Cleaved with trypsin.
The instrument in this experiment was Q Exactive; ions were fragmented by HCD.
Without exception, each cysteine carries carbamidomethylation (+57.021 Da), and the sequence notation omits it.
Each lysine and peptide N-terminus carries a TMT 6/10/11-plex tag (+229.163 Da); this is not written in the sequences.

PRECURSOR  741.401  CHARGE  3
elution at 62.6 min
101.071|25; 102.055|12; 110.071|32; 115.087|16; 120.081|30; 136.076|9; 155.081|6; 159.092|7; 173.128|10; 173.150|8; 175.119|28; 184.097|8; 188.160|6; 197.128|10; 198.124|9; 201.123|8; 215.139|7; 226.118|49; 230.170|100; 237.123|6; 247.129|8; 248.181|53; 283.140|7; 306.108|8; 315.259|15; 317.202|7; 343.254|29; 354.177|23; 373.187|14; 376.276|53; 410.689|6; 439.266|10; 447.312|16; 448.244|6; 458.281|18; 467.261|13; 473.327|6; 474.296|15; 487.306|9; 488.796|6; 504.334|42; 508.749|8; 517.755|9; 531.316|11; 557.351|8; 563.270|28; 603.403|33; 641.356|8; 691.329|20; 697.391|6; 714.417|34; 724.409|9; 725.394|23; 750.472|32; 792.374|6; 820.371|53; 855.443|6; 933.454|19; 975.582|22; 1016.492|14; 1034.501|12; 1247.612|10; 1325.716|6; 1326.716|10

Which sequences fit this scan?
SMDQEITVNPQFVQK
Assignment confidence: 99%
Lower-ranked matches: nothing close

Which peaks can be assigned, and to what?
immonium Q 101.071; immonium E 102.055; immonium F 120.081; intact tag 230.170; b1 317.202; internal PQF 373.187; y1 376.276; b2 448.244; y2-NH3 487.306; y2 504.334; b3 563.270; y3 603.403; b4 691.329; y4 750.472; a5 792.374; b5 820.371; b6 933.454; y6 975.582; b7-H2O 1016.492; b7 1034.501; b9 1247.612

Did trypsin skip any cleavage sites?
There are none.

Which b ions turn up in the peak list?
b1, b2, b3, b4, b5, b6, b7 and b9.

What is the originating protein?
COP9 signalosome complex subunit 3 (COPS3, A0A669DDI2), residues 392 to 406.

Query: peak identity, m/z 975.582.
m/z 975.582 represents y6, namely the last 6 residues (PQFVQK), charge 1+.